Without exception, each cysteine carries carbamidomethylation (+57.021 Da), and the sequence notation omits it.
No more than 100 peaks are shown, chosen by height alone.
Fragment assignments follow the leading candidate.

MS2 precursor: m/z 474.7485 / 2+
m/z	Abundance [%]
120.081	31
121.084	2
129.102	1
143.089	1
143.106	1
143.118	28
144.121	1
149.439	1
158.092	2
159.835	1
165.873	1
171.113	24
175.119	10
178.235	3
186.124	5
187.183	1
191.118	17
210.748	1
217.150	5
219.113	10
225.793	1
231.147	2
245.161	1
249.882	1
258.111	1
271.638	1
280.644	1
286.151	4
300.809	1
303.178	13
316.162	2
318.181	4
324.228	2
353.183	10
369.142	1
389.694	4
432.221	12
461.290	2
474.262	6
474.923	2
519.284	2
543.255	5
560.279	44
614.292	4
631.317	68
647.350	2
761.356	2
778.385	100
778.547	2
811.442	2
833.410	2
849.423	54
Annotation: 175.119 y1+, 303.178 y2+, 432.221 y3+, 560.279 y4+, 280.644 y4++, 631.317 y5+, 316.162 y5++, 778.385 y6+, 389.694 y6++, 849.423 y7+, 171.113 b2+, 318.181 b3+, 158.092 y1-NH3+, 286.151 y2-NH3+, 543.255 y4-NH3+, 271.638 y4-H2O++, 614.292 y5-NH3+, 761.356 y6-NH3+, 143.118 a2+, 191.118 internal AF-CO, 219.113 internal AF, 258.111 internal QE, 120.081 imm. F, 121.084 imm. F 13C, 144.121 a2+ 13C
Likeliest peptide: VAFAQEQR
Confidence in the match: confident
Other candidates: none close
Mods: none
Theoretical neutral mass: 947.4825 Da
Mass error: -0.0 ppm
Intensity explained: 88%
Precursor neutral mass: 947.482 Da
Order not shown by the fragments: none

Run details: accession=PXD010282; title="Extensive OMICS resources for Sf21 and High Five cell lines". The study covers Spodoptera frugiperda and Trichoplusia ni. Conditions of this sample: strain: High Five; material: cells; extract: tryptic peptides, high pH reversed-phase prefractionated; method: MaxQuant Andromeda peak list, HCD FTMS. For digestion, trypsin was used. The peak lists were processed by MaxQuant, which moves fragments of known charge to their 1+ m/z.